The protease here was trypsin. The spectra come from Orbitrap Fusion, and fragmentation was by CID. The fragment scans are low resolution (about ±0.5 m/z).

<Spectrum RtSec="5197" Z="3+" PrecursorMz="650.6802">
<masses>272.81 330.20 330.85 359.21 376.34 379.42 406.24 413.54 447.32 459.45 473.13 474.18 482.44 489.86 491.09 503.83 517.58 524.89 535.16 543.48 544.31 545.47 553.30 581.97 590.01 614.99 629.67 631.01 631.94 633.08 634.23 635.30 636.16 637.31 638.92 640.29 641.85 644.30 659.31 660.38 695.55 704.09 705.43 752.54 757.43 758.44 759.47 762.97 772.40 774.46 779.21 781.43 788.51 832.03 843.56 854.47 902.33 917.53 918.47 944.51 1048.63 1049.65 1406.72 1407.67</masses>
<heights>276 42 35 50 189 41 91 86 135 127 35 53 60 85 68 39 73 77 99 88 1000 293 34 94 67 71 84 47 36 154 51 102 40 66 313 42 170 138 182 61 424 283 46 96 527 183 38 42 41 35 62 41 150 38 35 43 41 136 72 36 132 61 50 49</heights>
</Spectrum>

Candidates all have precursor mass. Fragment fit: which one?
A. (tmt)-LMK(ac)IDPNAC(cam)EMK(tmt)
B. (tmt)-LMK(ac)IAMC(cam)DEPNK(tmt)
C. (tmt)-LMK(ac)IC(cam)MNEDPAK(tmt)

Option C, (tmt)-LMK(ac)IC(cam)MNEDPAK(tmt). The b and y ions that match come to 7 for A, 6 for B and 21 for C.

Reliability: secure
Annotated peaks: 272.81 = y3^2+; 330.20 = y4^2+; 359.21 = y1-NH3; 376.34 = y1; 379.42 = b4^2+; 447.32 = y2; 459.45 = b5^2+; 474.18 = b2; 517.58 = y7^2+; 524.89 = b6^2+; 544.31 = y3; 545.47 = y3 isotope; 581.97 = b7^2+; 644.30 = b3; 659.31 = y4; 660.38 = y4 isotope; 704.09 = b9^2+; 752.54 = b10^2+; 757.43 = b4; 758.44 = b4 isotope; 788.51 = y5; 902.33 = y6; 917.53 = b5; 918.47 = b5 isotope; 1048.63 = b6; 1049.65 = b6 isotope; 1406.72 = b9; 1407.67 = b9 isotope